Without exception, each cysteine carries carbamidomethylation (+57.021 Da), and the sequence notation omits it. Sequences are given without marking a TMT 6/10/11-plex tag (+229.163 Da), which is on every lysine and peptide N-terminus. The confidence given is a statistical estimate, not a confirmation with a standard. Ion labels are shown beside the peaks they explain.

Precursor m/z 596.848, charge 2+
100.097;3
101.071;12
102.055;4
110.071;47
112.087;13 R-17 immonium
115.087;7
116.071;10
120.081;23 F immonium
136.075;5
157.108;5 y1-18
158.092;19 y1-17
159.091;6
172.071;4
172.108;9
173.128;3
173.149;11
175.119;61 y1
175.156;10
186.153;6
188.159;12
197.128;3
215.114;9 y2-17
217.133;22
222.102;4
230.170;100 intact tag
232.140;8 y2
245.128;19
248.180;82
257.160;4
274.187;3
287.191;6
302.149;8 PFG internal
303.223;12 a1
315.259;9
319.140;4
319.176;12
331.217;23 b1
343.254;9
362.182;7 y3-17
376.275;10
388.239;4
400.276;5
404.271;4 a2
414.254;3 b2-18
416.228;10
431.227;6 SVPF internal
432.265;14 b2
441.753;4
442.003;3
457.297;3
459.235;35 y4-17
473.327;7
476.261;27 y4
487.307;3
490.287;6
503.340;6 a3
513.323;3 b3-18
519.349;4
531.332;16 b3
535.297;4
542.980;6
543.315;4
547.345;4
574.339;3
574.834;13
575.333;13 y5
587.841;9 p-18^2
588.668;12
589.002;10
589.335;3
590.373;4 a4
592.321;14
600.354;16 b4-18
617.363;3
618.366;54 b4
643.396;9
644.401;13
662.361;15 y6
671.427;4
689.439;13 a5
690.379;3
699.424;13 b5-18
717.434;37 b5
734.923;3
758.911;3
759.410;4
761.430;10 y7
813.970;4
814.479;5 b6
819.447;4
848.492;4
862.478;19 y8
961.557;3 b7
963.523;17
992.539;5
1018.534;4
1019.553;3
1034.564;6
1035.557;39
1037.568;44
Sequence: TTVSVPFGR
Probability correct: 0.99
Lower-ranked matches: n/a
Monoisotopic mass: 1191.6815 Da | Intensity explained: 49% | Cleavages seen: 8 of 8 | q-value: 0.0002 | Protein's organism: Oreochromis niloticus | Stretches of unproven order: none

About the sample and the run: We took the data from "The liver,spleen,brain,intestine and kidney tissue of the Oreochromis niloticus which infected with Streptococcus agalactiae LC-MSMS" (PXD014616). Sample origin: Oreochromis niloticus niloticus. Conditions of this sample: fraction: 10. The protein sample was treated with trypsin for digestion. The mass spectrometer used was Q Exactive, with HCD as the fragmentation method.